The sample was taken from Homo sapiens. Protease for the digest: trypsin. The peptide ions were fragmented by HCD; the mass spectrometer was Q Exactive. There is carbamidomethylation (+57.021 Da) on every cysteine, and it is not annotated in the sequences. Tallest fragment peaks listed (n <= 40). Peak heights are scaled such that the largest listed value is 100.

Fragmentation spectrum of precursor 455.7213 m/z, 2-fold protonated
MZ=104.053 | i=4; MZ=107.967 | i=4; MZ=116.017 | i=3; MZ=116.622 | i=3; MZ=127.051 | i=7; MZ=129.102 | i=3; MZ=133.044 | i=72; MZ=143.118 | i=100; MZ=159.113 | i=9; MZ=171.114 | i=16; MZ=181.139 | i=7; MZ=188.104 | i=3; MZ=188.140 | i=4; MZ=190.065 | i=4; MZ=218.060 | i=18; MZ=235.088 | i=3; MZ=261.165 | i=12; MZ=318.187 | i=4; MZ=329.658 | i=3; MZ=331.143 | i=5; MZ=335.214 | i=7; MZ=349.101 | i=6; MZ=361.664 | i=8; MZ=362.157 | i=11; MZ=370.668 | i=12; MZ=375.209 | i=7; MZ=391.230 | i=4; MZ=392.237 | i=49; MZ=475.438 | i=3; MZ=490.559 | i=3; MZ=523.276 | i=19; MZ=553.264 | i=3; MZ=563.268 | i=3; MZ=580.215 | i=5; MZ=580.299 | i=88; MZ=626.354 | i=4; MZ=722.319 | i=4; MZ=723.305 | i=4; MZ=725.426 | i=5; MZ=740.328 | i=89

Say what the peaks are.
| m/z | ion |
|---|---|
| 181.139 | y1 |
| 335.214 | y3 |
| 392.237 | y4 |
| 523.276 | y5 |
| 580.299 | y6 |
| 740.328 | y7 |
| 370.668 | y7++ |
| 171.114 | b2 |
| 331.143 | b3 |
| 261.165 | y2-NH3 |
| 318.187 | y3-NH3 |
| 375.209 | y4-NH3 |
| 563.268 | y6-NH3 |
| 723.305 | y7-NH3 |
| 362.157 | y7-NH3++ |
| 143.118 | a2 |
| 190.065 | int CG-CO |
| 218.060 | int CG |
| 349.101 | int CGM |
| 104.053 | Imm-M |
| 133.044 | Imm-C(cam) |

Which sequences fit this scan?
GLCGMGGPR[+6.0201]
Certainty: very high
Not ruled out: none close

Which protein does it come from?
Putative hydrolase DDAH2 (DDAH2, O95865), residues 174 to 182.

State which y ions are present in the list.
y1, y3, y4, y5, y6 and y7.

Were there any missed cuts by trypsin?
It has none.

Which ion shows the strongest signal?
m/z 143.118 represents a2, namely the first 2 residues (GL), charge 1+, minus CO.